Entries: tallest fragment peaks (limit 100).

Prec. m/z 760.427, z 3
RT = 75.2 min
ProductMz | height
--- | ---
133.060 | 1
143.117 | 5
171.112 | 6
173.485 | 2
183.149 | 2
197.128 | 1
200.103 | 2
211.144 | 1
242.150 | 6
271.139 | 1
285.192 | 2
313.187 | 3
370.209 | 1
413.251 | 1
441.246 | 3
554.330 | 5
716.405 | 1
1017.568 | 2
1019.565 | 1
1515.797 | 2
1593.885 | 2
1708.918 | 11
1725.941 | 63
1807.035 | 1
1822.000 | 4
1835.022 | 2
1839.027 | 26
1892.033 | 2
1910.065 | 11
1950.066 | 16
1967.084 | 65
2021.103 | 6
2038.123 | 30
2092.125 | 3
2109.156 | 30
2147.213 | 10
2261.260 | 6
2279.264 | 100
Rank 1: GLAAGALPLSGPPRSRTFNVALN [good, 90%]
Molecular formula: C101H167N31O29
Calculated monoisotopic mass: 2278.2546 Da
Bonds covered: 9 of 22
Order taken from the database: G1-L2, P8-L9, S10-A21
Marked peaks: 133.060 -> y1+; 143.117 -> a2+; 171.112 -> b2+; 183.149 -> int. LP-CO; 200.103 -> int. AAG; 211.144 -> int. LP; 242.150 -> b3+; 271.139 -> int. AAGA; 285.192 -> a4+; 313.187 -> b4+; 370.209 -> b5+; 413.251 -> a6+; 441.246 -> b6+; 554.330 -> b7+; 1017.568 -> b21++; 1019.565 -> y20++; 1515.797 -> y14+; 1708.918 -> y16-NH3+; 1725.941 -> y16+; 1822.000 -> y17-NH3+; 1839.027 -> y17+; 1910.065 -> y18+; 1950.066 -> y19-NH3+; 1967.084 -> y19+; 2021.103 -> y20-NH3+; 2038.123 -> y20+; 2092.125 -> y21-NH3+; 2109.156 -> y21+; 2147.213 -> b22+; 2279.264 -> prec+

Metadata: The sample was prepared from Homo sapiens. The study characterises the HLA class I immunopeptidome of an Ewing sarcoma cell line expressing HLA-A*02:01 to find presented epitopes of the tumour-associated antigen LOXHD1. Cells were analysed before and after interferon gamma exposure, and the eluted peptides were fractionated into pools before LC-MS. Sample details: run type: fraction series; strain: SK-N-MC expressing HLA-A*02:01; material: cells; health: Ewing sarcoma; treatment: untreated; extract: HLA class I peptides (bb7.2 immunoprecipitation); fraction: 6. Measurement was carried out with no protease digestion. Instrument: Orbitrap Fusion.